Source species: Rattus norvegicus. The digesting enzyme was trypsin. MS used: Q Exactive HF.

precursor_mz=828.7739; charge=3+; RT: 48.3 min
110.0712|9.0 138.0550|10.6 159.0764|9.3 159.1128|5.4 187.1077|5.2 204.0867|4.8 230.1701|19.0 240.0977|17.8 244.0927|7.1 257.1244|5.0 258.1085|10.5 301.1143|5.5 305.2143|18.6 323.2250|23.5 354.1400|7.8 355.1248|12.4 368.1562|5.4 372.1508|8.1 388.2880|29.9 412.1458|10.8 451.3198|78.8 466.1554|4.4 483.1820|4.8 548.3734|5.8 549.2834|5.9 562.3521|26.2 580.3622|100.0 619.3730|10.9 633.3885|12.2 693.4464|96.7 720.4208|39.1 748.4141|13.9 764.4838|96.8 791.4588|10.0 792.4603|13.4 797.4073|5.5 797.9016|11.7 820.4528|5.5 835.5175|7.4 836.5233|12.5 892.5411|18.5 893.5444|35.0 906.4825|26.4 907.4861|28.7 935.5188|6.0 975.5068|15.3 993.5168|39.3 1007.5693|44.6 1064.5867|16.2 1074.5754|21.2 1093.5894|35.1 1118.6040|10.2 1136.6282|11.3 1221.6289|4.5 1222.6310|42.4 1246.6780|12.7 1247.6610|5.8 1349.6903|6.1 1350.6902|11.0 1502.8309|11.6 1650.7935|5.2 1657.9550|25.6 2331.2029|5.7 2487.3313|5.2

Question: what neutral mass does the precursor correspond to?
2483.300 Da = 3 × (m/z − 1.00728).

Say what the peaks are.
b2 159.0764
internal SV-28 159.1128
internal SV 187.1077
internal EQ-18 240.0977
internal QD 244.0927
internal QQ 257.1244
internal EQ 258.1085
internal QDG 301.1143
tag ion 305.2143
internal QQD 372.1508
y1 451.3198
y2-18 562.3521
y2 580.3622
internal K[TMTpro]AD 619.3730
internal AEK[TMTpro] 633.3885
y3 693.4464
b4 720.4208
internal EK[TMTpro]AD 748.4141
y4 764.4838
b5 791.4588
y5 835.5175
y6 892.5411
b6 906.4825
b6 13C 907.4861
b7-18 975.5068
b7 993.5168
y7 1007.5693
b8-18 1074.5754
y8-17 1118.6040
b9 1221.6289
b10 1349.6903

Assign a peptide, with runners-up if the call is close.
SAEK[TMTpro]ADSVEQQDGAALEK[TMTpro], probability 0.99

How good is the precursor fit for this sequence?
Referenced to the computed m/z of 828.7740, the error is -0.1 ppm.

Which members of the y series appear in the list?
y1, y2, y3, y4, y5, y6 and y7.

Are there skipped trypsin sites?
1, C-terminal to K4.